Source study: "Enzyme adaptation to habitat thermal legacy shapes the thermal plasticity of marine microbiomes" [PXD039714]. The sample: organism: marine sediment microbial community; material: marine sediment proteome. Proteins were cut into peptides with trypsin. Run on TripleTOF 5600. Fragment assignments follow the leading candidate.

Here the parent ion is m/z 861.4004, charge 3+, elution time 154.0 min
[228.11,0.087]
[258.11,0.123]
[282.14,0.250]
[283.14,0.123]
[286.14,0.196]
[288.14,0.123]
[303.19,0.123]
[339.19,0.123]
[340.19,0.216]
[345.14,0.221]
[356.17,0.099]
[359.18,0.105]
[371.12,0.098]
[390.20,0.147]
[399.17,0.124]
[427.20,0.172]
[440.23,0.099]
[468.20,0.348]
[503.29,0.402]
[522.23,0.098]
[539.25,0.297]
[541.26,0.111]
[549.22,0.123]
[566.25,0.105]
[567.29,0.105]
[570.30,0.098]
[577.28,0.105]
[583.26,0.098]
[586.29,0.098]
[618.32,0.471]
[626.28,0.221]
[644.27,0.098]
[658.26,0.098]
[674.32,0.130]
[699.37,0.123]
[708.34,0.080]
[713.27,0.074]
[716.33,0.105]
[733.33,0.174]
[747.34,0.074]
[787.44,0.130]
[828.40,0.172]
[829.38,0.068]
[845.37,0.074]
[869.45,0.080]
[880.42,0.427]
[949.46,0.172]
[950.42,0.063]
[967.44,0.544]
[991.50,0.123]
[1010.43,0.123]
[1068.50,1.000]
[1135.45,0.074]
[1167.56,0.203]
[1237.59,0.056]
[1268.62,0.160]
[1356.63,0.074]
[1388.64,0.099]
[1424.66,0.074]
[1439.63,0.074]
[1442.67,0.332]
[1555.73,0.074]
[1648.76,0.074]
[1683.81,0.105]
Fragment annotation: 390.20: y(3), 503.29: y(4), 618.32: y(5), 880.42: y(7), 967.44: y(8), 1068.50: y(9), 1167.56: y(10), 1268.62: y(11), 1442.67: y(13), 1555.73: y(14), 282.14: b(3), 468.20: b(5), 539.25: b(6), 626.28: b(7), 716.33: y(6)-NH3, 950.42: y(8)-NH3, 1424.66: y(13)-H2O, 1010.43: b(12)-NH3, 258.11: internal-GEA, 286.14: internal-VGE, 345.14: internal-GEAS
Leading candidate: (-17.03)-QAVGEASGASDALSSTVTSFDDISQR (confidence 99%)
PTMs: cyclisation to pyroglutamate on the N-terminus | Calculated mass: 2581.1780 Da | Mass error: +0.5 ppm | Explained intensity: 55% | Cleavages seen: 14 of 25 | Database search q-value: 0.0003 | Precursor neutral mass: 2581.179 Da | Residues the ladder does not order: Q1-V3, G4-E5, G8-A12, F20-D21, S24-R26